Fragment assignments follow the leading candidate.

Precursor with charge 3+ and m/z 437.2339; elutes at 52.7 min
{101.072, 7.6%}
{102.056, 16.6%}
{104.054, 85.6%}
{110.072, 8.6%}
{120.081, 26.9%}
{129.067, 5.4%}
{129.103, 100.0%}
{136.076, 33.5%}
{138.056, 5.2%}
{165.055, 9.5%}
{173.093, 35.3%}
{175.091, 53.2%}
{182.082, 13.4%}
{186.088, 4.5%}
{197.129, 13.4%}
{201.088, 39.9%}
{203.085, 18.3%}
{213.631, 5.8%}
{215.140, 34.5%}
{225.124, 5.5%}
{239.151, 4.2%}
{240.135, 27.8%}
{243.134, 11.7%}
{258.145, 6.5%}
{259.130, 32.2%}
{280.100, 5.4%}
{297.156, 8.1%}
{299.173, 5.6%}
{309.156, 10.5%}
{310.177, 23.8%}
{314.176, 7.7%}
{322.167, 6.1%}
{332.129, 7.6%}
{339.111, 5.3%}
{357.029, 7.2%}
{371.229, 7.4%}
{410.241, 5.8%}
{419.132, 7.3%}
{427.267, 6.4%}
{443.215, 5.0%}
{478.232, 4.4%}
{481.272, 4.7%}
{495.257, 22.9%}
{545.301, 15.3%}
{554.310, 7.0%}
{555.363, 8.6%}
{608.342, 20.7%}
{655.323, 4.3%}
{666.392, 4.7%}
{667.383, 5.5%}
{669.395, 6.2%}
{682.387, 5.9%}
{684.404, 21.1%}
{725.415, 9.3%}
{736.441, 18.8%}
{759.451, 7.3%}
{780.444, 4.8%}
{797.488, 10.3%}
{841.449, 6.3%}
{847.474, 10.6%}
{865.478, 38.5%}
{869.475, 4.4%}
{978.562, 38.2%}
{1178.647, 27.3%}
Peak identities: y1 +Y 182.082, y2 +K 310.177, y4 +GQ 495.257, y5 +L 608.342, y6 +K 736.441, y7 +E 865.478, y8 +I 978.562, y9(2+) +E 554.310, y10 +A 1178.647, b2 +MA 203.085, b3 +E 332.129, y4-NH3 478.232, y7-H2O 847.474, y8-NH3(2+) 481.272, y9-H2O(2+) 545.301, a2 175.091, internal AE-CO 173.093, internal GQ 186.088, internal AE 201.088, internal EI-CO 215.140, internal EI-H2O 225.124, internal EK-H2O 240.135, internal EI 243.134, internal EK 258.145, internal LGQ 299.173, internal IEK 371.229, internal KLGQ 427.267, internal AEIE 443.215, Q immonium 101.072, E immonium 102.056, M immonium 104.054, Y immonium 136.076
Candidate sequences:
1. MAEIEKLGQKY | 99%
Modifications: none
Monoisotopic mass: 1308.6748 Da
Bonds covered: 9 of 10
Protein match: rRNA-processing protein FCF1 homolog (FCF1, Q9Y324)
Residues: 107-117
Organism: Homo sapiens
Residues whose order the peaks leave open: G8-Q9

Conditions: Material from Homo sapiens was analysed. A protease was not used on the sample before the peptides were measured. Instrument for these spectra: orbitrap.